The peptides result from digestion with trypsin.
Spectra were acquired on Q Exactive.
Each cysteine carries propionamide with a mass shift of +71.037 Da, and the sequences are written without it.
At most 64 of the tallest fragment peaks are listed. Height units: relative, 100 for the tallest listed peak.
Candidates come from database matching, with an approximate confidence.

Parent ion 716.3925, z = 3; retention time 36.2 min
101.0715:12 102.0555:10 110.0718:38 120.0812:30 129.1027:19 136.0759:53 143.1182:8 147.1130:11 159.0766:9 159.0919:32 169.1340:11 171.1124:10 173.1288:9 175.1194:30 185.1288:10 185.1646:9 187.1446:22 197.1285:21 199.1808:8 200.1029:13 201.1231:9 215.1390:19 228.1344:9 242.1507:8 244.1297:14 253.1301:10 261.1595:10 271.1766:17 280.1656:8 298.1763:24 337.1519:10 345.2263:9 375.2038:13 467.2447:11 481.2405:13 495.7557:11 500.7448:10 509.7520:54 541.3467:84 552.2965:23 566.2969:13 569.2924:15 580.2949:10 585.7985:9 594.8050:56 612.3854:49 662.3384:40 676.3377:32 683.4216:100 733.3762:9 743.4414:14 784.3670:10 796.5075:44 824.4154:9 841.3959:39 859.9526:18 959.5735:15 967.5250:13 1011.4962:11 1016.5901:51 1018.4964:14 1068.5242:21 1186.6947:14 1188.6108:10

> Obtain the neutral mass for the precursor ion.
The calculation (m/z − 1.00728) × 3 returns 2146.156 Da.

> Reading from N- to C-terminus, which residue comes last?
The residue is arginine (R).

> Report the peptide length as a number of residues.
Residue count: 20.

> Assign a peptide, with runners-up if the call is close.
LTTLHEEHGIGYLAAPVLGR - 0.99

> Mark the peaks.
immonium E 102.0555 | immonium H 110.0718 | immonium Y 136.0759 | internal GI-28 143.1182 | internal GI 171.1124 | y1 175.1194 | internal LA 185.1288 | a2 187.1446 | b2-18 197.1285 | b2 215.1390 | internal GIG 228.1344 | y5(2+) 271.1766 | b3-18 298.1763 | y3 345.2263 | b8(2+) 481.2405 | b9-18(2+) 500.7448 | b9(2+) 509.7520 | y5 541.3467 | b10(2+) 566.2969 | b11-18(2+) 585.7985 | b11(2+) 594.8050 | y6 612.3854 | b12(2+) 676.3377 | y7 683.4216 | y8 796.5075 | b7 824.4154 | y16(2+) 859.9526 | y9 959.5735 | y10 1016.5901 | b9 1018.4964 | y12 1186.6947 | b11 1188.6108

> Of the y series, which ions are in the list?
y1, y3, y5, y6, y7, y8, y9, y10, y12 and y16.

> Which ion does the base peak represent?
You are looking at y7 at m/z 683.4216, which corresponds to the last 7 residues (AAPVLGR), charge 1+.

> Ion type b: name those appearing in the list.
b2, b7, b8, b9, b10, b11 and b12.